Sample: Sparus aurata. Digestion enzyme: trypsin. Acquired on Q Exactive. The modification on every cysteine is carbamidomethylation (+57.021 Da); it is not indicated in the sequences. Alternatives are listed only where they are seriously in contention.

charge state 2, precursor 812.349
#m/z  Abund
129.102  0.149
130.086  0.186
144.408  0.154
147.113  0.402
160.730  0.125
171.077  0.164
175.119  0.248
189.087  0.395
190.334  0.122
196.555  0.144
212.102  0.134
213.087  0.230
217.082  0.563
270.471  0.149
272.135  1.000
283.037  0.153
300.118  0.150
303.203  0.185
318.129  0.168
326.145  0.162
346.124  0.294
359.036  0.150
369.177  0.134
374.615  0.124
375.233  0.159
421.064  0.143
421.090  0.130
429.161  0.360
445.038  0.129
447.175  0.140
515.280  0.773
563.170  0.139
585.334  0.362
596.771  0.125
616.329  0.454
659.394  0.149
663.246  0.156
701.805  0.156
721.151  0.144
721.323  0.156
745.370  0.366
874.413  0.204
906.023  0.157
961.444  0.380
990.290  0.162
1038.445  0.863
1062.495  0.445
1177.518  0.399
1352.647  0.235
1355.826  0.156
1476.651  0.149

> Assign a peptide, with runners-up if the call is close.
SETEDTSEETPN[Deamidated]GVK
Confidence: 98%
Next best: n/a

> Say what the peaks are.
129.102 -> y1-H2O, 130.086 -> y1-NH3, 147.113 -> y1, 189.087 -> a2, 213.087 -> internal PN[Deamidated], 217.082 -> b2, 300.118 -> b3-H2O, 303.203 -> y3, 318.129 -> b3, 346.124 -> internal TED, 369.177 -> internal PN[Deamidated]GV, 429.161 -> b4-H2O, 447.175 -> b4, 515.280 -> y5, 616.329 -> y6, 663.246 -> b6, 745.370 -> y7, 874.413 -> y8, 961.444 -> y9, 1062.495 -> y10, 1177.518 -> y11

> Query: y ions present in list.
y1, y3, y5, y6, y7, y8, y9, y10 and y11.

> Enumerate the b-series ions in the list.
b2, b3, b4 and b6.

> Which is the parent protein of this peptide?
Myelin expression factor 2 (MYEF2, A0A671XXY5), residues 22 to 36.